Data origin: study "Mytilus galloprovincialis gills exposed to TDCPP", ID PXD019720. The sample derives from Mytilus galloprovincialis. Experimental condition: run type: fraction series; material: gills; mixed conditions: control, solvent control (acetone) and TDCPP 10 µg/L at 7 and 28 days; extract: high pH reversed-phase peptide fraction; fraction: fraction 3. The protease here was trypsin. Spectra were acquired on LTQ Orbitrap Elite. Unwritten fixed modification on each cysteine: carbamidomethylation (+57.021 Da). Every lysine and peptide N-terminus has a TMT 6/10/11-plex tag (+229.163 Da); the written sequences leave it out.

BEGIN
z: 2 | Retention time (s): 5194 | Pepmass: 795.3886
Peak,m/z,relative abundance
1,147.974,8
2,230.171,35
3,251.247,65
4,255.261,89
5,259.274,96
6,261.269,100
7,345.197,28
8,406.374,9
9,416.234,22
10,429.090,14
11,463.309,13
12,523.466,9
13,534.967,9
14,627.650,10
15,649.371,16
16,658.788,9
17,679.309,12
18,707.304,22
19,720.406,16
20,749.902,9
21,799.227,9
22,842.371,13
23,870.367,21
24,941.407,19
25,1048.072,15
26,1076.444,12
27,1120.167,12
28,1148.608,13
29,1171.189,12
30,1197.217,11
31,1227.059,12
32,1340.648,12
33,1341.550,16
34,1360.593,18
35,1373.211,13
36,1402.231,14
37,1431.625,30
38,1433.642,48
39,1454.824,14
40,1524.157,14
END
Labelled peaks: {"y(2)": 463.309, "y(4)": 649.371, "y(5)": 720.406, "b(1)": 345.197, "b(2)": 416.234, "b(4)": 707.304, "b(5)": 870.367, "b(6)": 941.407, "a(4)": 679.309, "a(5)": 842.371, "intact tag": 230.171}
ID: DAMCYAGESK (confident)
Mass error: -0.3 ppm | Matched intensity: 24% | Bonds covered: 6 of 9 | Residues the ladder does not order: M3-C4, G7-E8, S9-K10